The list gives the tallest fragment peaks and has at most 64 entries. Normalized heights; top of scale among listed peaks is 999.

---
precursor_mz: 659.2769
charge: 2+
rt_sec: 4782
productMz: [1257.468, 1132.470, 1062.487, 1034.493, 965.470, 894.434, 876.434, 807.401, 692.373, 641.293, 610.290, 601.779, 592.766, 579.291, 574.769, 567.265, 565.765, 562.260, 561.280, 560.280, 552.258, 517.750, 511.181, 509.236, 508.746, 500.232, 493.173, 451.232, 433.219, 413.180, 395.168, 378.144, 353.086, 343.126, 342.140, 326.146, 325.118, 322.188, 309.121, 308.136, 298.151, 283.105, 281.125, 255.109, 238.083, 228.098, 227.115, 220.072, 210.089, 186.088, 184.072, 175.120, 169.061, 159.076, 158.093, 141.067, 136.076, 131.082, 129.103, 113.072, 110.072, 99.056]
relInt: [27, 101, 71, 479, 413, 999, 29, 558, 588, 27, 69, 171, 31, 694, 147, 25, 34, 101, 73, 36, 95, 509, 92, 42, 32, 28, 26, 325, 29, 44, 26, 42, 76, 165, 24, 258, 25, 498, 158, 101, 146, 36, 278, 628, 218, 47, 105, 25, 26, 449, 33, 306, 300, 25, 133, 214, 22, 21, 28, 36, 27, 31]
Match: ANS(+79.97)ASDIQEFR
Conf.: 0.99
Not ruled out: -
Mods: phosphorylation on S3; Calculated mass: 1316.5398 Da; Bonds covered: 9 of 10; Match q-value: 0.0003; Precursor neutral mass: 1316.539 Da
Peak labels:
131.082  AS-CO internal
141.067  AS-H2O internal
158.093  a2
159.076  AS internal
169.061  b2-NH3
175.120  y1
186.088  b2
255.109  b3-H3PO4
322.188  y2
326.146  b4-H3PO4
353.086  b3
413.180  b5-H3PO4
433.219  y3-H2O
451.232  y3
517.750  y9-H3PO4^2+
561.280  y4-H2O
562.260  y4-NH3
574.769  y10-H3PO4^2+
579.291  y4
610.290  prec-H3PO4^2+
641.293  b7-H3PO4
692.373  y5
807.401  y6
894.434  y7
965.470  y8
1034.493  y9-H3PO4
1132.470  y9

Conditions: Derived from Caenorhabditis elegans. Recorded for this sample: material: whole animals, neuronal proteins labelled by TurboID; genotype: pan-neuronal pkc-1(A160E) gain of function; pan-neuronal TurboID; time: young adult; extract: streptavidin-enriched proteins, phosphopeptides. The proteins had been digested by trypsin. Precursors were fragmented using HCD; instrument: Q Exactive HF.